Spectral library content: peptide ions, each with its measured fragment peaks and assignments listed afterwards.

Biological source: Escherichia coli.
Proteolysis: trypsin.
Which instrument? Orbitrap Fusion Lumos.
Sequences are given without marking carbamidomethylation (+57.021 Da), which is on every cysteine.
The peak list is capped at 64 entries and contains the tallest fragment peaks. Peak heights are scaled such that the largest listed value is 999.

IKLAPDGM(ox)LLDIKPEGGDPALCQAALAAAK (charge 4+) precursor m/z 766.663
129.10 (308) [y1-H2O+] 133.04 (172) [imm C(cam)] 136.08 (91) 147.11 (98) [y1+] 148.11 (111) 148.12 (200) 148.13 (85) 148.13 (104) 169.10 (101) [int AP] 175.12 (80)
178.06 (95) 218.15 (179) [y2+] 227.10 (79) [int PE] 242.19 (103) [b2+] 270.18 (89) 274.12 (86) [int LC] 284.12 (89) [int APD] 289.10 (138) [int CQ] 289.19 (143) [y3+] 313.22 (82) [int KLA]
327.20 (83) [int AALA] 341.22 (337) 355.27 (78) [b3+] 360.13 (86) [int CQA] 360.23 (285) [y4+] 363.22 (99) 398.24 (87) 426.31 (169) [b4+] 431.17 (96) [int CQAA] 438.24 (87)
452.24 (214) [y9++] 456.17 (423) [int PEGGD] 473.31 (157) [y5+] 544.26 (81) 544.34 (445) [y6+] 592.83 (104) [y12++] 615.38 (542) [y7+] 624.26 (156) 697.35 (130) 726.41 (211) [y8-NH3+]
743.44 (541) [y8+] 812.38 (100) 843.45 (98) 865.44 (86) 886.45 (110) [y9-NH3+] 903.47 (825) [y9+] 908.49 (216) 940.50 (741) [b18++] 941.00 (999) [y19++] 955.53 (137) [b9+]
959.51 (114) 968.50 (103) 980.47 (91) 1011.05 (107) 1016.56 (308) [y10+] 1024.54 (708) [b20++] 1049.08 (129) 1081.08 (140) [b21++] 1081.58 (237) [b21++ 13C] 1183.64 (177) [b11+]
1296.72 (149) [b12+] 1454.69 (108) 1455.70 (139) 1622.78 (83) [y17-NH3+]
P(correct): 0.99